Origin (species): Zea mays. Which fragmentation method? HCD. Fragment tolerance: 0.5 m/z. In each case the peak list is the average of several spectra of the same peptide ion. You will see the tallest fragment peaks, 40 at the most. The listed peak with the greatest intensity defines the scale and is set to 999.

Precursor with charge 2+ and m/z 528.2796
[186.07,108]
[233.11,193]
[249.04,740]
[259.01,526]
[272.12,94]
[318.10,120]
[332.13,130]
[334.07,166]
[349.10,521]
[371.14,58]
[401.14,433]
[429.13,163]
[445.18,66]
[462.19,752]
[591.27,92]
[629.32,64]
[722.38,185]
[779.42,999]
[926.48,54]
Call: EFGIFLSSR (confidence 99%)
Modified residues: none
Chemical formula: C49H74N12O14
Explained intensity: 80%
Bond coverage: 5 of 8
Fragment matches:
m/z 349.10: y3
m/z 462.19: y4
m/z 722.38: y6
m/z 779.42: y7
m/z 926.48: y8
m/z 334.07: b3
m/z 332.13: y3-NH3
m/z 445.18: y4-NH3
m/z 591.27: y5-H2O
m/z 259.01: b2-H2O
m/z 429.13: b4-H2O
m/z 249.04: a2